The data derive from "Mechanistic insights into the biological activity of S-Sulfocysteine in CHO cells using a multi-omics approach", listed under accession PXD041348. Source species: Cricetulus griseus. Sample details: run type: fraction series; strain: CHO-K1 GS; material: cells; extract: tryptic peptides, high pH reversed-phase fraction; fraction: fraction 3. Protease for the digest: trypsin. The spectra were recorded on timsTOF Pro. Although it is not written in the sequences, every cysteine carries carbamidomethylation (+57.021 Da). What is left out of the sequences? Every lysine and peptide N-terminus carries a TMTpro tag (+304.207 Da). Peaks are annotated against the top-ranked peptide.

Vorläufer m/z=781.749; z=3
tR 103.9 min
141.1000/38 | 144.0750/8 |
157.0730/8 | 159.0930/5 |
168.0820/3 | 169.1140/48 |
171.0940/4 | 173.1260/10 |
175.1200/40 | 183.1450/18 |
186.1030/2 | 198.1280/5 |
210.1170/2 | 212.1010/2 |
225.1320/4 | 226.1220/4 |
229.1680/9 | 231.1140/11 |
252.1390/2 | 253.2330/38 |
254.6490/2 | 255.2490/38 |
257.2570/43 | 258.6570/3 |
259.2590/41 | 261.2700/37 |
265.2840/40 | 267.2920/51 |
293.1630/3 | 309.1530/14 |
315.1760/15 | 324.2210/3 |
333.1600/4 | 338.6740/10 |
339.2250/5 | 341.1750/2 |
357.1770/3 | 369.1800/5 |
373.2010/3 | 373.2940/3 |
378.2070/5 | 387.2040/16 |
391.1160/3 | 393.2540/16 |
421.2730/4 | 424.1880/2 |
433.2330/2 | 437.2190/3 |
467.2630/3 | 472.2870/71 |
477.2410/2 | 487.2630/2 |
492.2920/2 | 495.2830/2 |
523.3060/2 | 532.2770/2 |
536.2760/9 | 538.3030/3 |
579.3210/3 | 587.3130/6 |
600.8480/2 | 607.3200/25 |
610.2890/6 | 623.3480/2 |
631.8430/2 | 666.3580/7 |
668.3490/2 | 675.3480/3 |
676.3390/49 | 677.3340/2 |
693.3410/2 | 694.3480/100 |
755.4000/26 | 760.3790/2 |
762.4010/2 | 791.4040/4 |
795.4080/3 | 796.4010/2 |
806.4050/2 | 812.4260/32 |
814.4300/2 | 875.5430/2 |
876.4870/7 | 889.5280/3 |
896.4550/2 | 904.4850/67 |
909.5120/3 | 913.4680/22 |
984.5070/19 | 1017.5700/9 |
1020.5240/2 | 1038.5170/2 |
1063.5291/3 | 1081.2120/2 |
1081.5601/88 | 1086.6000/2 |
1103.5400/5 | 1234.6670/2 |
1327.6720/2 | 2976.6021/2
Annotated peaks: 694.3480 is b4, 1081.5601 is y11, 472.2870 is y4, 904.4850 is b6, 676.3390 is b4-18, 175.1200 is y1, 812.4260 is y8, 755.4000 is y7, 607.3200 is b3, 913.4680 is y9, 984.5070 is y10, 536.2760 is b2, 1017.5700 is b7, 666.3580 is a4, 876.4870 is a6, 587.3130 is y5, 378.2070 is y7^2, 791.4040 is b5, 579.3210 is a3, 795.4080 is y8-17, 896.4550 is y9-17, 532.2770 is y11-18^2, 1086.6000 is b8-18
Proposed peptide: ACASPLLSSAPATGPADPVTR - firm
Calculated mass: 2342.2225 Da
Intensity explained: 47%
Measured neutral mass: 2342.225 Da